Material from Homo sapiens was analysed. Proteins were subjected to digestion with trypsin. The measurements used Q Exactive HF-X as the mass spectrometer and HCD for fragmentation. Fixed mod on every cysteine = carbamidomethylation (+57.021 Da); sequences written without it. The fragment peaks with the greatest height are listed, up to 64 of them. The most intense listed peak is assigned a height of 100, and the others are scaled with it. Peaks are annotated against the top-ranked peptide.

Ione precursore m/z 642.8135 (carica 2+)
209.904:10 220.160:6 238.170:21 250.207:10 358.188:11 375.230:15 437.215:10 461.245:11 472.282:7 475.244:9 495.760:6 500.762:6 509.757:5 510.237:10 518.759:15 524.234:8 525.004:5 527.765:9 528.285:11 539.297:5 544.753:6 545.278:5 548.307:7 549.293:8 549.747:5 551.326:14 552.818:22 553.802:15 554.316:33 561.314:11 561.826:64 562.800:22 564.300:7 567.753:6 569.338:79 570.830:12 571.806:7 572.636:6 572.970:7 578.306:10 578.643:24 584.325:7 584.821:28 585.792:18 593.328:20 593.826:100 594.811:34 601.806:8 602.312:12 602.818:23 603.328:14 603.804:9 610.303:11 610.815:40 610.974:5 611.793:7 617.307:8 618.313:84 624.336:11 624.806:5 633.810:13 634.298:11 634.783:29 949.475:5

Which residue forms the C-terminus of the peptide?
It is lysine (K).

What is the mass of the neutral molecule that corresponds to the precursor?
Applying (m/z − 1.00728) × 2 yields 1283.612 Da.

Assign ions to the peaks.
y2 +SK(+4) 238.17
y3 +H 375.23
y4 +P 472.28
y5 +P 569.34
b5 549.29
b9 2+ 524.23
b10 2+ +S 567.75
y2-H2O 220.16
y5-H2O 551.33
b6-H3PO4 618.31
b7-H3PO4 2+ 358.19
b9-H3PO4 949.48
b9-H3PO4 2+ 475.24
b10-H3PO4 2+ 518.76
precursor-H3PO4 2+ 593.83
precursor-CH4SO 2+ 610.82
precursor-H2O 2+ 633.81
precursor-NH3 2+ 634.30

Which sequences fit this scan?
M(ox)PAR(+6)AS(ph)PPHSK(+4) [near certain]

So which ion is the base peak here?
m/z 593.826 is precursor-H3PO4 2+: the whole peptide after loss of phosphoric acid.

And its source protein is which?
Fibrosin-1-like protein (FBRSL1, Q9HCM7), residues 839 to 849.

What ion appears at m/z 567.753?
The identity of the m/z 567.753 peak is b10 2+: the first 10 residues (MPARASPPHS), charge 2+.

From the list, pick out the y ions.
y2, y3, y4 and y5.